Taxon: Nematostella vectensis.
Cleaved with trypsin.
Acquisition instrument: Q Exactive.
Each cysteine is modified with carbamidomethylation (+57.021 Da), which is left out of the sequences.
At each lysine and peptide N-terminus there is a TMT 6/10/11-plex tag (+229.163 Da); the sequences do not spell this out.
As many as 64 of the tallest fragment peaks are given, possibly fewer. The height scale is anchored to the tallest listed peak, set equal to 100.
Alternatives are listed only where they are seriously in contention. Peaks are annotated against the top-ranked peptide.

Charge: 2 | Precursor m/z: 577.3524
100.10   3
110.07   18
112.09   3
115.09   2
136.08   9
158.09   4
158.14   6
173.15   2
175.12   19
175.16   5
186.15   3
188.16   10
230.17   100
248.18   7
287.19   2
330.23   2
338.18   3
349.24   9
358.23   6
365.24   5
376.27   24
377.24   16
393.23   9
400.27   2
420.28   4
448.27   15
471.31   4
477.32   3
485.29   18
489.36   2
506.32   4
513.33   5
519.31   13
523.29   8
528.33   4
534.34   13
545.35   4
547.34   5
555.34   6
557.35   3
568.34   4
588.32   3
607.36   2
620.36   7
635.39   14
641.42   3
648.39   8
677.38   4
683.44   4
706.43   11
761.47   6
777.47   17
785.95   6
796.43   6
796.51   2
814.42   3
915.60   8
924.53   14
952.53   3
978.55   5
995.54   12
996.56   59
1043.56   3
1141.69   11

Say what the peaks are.
376.27	y1
477.32	y2
534.34	y3
635.39	y4
706.43	y5
777.47	y6
377.24	b1
448.27	b2
519.31	b3
620.36	b4
677.38	b5
349.24	a1
420.28	a2
230.17	cleaved tag

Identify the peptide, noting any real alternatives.
FAATGTK
How sure: very strong

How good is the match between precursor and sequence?
Error -0.5 ppm vs. calculated m/z 577.3527.

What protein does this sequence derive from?
Uncharacterized protein (NEMVEDRAFT_v1g240030, A7RQV5), residues 290 to 296; number of other genes with the same peptide: 1.

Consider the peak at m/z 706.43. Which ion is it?
The ion at m/z 706.43 is y5, corresponding to the last 5 residues (ATGTK), charge 1+.

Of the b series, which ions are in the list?
b1, b2, b3, b4 and b5.